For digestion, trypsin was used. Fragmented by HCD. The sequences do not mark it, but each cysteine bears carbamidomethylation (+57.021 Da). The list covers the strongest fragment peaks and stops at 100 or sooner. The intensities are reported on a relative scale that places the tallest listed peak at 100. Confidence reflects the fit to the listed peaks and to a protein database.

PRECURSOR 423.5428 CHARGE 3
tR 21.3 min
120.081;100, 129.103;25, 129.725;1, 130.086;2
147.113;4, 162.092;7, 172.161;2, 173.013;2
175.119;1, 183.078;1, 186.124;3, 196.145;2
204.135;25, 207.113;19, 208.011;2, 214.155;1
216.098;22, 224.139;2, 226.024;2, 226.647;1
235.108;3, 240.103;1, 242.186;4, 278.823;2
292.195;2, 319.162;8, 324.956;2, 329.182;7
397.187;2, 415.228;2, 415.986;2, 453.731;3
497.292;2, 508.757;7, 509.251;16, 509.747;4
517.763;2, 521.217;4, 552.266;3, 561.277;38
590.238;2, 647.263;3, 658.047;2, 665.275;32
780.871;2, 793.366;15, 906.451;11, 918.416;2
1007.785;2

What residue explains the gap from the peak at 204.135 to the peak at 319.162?
The difference is 115.027, which corresponds to aspartate (D), residue mass 115.027.

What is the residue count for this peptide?
Peptide length = 12 residues.

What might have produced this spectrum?
FSQLKGSSDDGK
Confidence in the match: very high, 99%

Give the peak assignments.
- 147.113: y1
- 204.135: y2
- 319.162: y3
- 521.217: y5
- 665.275: y7
- 793.366: y8
- 397.187: y8++
- 906.451: y9
- 453.731: y9++
- 517.763: y10++
- 561.277: y11++
- 235.108: b2
- 129.103: y1-H2O
- 130.086: y1-NH3
- 186.124: y2-H2O
- 590.238: y6-H2O
- 647.263: y7-H2O
- 508.757: y10-H2O++
- 509.251: y10-NH3++
- 552.266: y11-H2O++
- 207.113: a2
- 216.098: int. SQ
- 242.186: int. LK
- 329.182: int. SQL
- 120.081: F immonium